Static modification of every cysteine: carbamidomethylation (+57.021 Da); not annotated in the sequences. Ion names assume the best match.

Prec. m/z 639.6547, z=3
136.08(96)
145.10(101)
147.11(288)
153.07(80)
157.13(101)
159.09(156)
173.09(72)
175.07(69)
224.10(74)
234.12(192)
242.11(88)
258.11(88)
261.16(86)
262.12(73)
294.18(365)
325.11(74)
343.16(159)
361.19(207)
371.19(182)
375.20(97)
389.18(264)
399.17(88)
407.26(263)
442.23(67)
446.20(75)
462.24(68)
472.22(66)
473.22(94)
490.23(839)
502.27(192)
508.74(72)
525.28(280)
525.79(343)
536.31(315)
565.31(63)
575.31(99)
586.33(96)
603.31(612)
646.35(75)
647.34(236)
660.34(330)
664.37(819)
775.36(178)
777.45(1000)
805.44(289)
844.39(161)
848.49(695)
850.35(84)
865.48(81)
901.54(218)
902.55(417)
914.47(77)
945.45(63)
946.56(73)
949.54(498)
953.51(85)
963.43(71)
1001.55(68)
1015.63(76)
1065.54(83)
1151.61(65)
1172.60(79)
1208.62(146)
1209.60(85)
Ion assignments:
147.11 → y1 +K
294.18 → y2 +F
407.26 → y3 +L
536.31 → y4 +E
664.37 → y5 +Q
777.45 → y6 +I
848.49 → y7 +A
949.54 → y8 +T
646.35 → y5-H2O
647.34 → y5-NH3
371.19 → internal IQE
442.23 → internal AIQE
First choice: [Carbamyl]-MSSTFIGNSTAIQELFK (almost certain, 99%)
Elemental formula: C84H133N21O28S | Precursor mass error: +3.8 ppm | Share of listed intensity explained: 38% | Backbone bonds with an ion: 8 of 16 | Protein: Tubulin beta-3 chain (TUBB3, Q13509) | Organism: Homo sapiens | Order not fixed by the main ion series: M1-S9

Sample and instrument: The sample was sourced from Homo sapiens. Experimental condition: run type: fraction series; strain: MHCC97H; material: cells; health: hepatocellular carcinoma; method: Q Exactive, data-dependent LC-MS/MS; fraction: fraction 15. Method used for fragmentation: HCD.